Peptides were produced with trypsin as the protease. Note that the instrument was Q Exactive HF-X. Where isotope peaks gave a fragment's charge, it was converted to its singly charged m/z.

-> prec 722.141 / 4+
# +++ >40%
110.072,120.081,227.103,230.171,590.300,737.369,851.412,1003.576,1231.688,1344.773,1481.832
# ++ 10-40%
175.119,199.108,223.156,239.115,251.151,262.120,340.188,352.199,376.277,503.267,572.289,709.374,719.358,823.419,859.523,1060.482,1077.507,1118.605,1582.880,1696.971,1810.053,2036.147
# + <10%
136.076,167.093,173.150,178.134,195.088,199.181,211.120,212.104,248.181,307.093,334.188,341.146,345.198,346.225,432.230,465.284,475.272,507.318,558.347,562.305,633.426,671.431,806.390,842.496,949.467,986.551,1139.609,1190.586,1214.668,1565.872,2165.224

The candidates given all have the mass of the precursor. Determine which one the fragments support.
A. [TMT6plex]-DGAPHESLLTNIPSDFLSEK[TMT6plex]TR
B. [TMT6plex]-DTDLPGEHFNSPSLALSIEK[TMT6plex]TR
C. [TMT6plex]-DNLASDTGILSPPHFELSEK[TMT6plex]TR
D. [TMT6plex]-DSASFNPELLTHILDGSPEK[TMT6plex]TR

The peptide is [TMT6plex]-DSASFNPELLTHILDGSPEK[TMT6plex]TR (D).

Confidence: firm, 99%
Labelled peaks:
110.072 → immonium H
120.081 → immonium F
175.119 → y1
199.108 → PE-CO internal
211.120 → TH-CO internal
212.104 → NP internal
223.156 → HI-CO internal
227.103 → PE internal
230.171 → cleaved tag
239.115 → TH internal
251.151 → HI internal
262.120 → FN internal
334.188 → LTH-H2O internal
340.188 → PEL internal
341.146 → NPE internal
345.198 → b1
352.199 → LTH internal
432.230 → b2
465.284 → LLTH internal
475.272 → a3
503.267 → b3
562.305 → a4
572.289 → b4-H2O
590.300 → b4
633.426 → y3
709.374 → a5
719.358 → b5-H2O
737.369 → b5
823.419 → a6
842.496 → y5-NH3
851.412 → b6
859.523 → y5
986.551 → y7-NH3
1003.576 → y7
1060.482 → b8-NH3
1077.507 → b8
1118.605 → y8
1190.586 → b9
1214.668 → y9-NH3
1231.688 → y9
1344.773 → y10
1481.832 → y11
1582.880 → y12